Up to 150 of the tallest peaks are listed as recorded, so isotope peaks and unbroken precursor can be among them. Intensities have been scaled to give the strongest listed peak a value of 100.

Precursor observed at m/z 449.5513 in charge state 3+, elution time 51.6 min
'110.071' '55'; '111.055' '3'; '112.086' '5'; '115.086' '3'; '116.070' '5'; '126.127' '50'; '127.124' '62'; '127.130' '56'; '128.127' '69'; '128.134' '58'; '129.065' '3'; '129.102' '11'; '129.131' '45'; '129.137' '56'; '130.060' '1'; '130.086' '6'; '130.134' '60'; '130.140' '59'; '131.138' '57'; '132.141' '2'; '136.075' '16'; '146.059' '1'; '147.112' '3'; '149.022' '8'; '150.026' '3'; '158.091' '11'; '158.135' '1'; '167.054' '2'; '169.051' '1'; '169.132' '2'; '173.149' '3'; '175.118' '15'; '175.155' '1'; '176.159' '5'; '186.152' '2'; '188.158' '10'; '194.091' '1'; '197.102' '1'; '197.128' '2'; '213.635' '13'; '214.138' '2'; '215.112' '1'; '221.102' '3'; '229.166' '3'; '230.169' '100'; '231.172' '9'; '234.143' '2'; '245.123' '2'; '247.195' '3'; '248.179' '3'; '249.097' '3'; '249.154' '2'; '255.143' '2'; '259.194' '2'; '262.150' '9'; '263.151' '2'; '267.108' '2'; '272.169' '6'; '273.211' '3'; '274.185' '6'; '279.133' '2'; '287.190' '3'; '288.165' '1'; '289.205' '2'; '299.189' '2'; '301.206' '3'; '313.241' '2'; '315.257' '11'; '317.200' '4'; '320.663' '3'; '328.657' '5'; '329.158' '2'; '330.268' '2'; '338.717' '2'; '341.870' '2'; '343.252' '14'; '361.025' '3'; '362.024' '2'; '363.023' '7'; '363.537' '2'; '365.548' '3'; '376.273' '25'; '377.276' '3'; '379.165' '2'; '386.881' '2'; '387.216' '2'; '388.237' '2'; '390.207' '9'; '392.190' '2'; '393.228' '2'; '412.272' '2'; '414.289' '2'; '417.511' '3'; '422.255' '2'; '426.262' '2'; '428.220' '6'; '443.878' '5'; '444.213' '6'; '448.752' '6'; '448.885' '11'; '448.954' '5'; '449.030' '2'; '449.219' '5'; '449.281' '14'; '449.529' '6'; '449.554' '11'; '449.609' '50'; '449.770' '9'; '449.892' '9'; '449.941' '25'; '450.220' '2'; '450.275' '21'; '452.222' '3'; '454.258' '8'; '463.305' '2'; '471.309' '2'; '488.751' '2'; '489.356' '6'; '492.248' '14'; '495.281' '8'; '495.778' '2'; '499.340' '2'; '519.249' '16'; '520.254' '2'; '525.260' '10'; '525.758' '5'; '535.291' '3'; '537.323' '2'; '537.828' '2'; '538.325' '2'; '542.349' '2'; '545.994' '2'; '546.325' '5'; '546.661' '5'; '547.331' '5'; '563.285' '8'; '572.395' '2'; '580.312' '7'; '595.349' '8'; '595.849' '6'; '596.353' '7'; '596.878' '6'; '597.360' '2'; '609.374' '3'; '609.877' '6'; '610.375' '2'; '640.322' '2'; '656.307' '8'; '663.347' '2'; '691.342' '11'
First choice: (+229.16)-IC(+45.99)AQHEQSR
Match probability: 0.99
Modified residues: a TMT 6/10/11-plex tag on the N-terminus and methylthio (MMTS) blocking on C2
Chemical formula: C51[13C]4H92N17[15N]O17S2
Monoisotopic mass: 1345.6434 Da
Mass error: -8.4 ppm
Intensity explained: 63%
Bonds covered: 8 of 8
Order not shown by the fragments: none
Identified fragments:
imm H 110.071
imm R-NH3 112.086
tag reporter 126.127
tag reporter 127.124
tag reporter 127.130
tag reporter 128.127
tag reporter 128.134
tag reporter 129.131
tag reporter 129.137
tag reporter 130.134
tag reporter 130.140
tag reporter 131.138
tag reporter M+1 132.141
y1-NH3+ 158.091
y1+ 175.118
tag ion 230.169
tag ion M+1 231.172
y2-NH3+ 245.123
y2+ 262.150
y2+ M+1 263.151
a1+ 315.257
y5++ 328.657
y5++ M+1 329.158
b1+ 343.252
y3+ 390.207
prec-NH3+++ 443.878
prec-NH3+++ M+1 444.213
prec+++ 449.554
prec+++ M+1 449.892
b2+ 492.248
y4+ 519.249
y4+ M+1 520.254
a3+ 535.291
b3+ 563.285
y5+ 656.307
a4+ 663.347
b4+ 691.342

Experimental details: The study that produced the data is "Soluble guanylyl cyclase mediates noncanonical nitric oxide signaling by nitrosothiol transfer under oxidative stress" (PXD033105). Species listed for the study: Mus musculus and Rattus norvegicus. Protease for the digest: trypsin. Acquired on Q Exactive HF.